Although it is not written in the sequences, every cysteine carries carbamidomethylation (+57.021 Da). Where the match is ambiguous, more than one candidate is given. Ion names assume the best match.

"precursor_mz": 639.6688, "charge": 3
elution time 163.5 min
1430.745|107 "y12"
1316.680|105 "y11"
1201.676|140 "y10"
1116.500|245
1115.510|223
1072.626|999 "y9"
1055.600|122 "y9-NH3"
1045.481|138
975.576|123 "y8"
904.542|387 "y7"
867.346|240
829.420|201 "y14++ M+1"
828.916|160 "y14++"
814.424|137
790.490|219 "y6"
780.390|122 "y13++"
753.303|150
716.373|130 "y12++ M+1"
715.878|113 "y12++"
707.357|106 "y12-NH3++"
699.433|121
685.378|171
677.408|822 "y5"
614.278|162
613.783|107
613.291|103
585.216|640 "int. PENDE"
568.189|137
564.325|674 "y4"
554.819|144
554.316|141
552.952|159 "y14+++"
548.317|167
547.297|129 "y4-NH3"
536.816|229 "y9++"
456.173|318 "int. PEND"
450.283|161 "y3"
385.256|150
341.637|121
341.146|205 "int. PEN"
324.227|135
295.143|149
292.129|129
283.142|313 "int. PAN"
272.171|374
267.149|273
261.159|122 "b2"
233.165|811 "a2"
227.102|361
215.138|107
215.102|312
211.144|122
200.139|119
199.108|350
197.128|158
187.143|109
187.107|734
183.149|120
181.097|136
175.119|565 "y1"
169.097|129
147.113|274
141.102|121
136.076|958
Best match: LFPENDEPANILNFKR (very strong, 99%)
Share of listed intensity explained: 51%
Bond coverage: 13 of 15
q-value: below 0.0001
Taxon: Danio rerio
Precursor neutral mass: 1915.985 Da
Order not shown by the fragments: L1-F2, F14-K15

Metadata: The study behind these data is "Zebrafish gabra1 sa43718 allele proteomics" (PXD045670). The sample originates from Danio rerio. The sample: material: whole brain homogenate. For digestion, trypsin was used. Acquisition instrument: Q Exactive.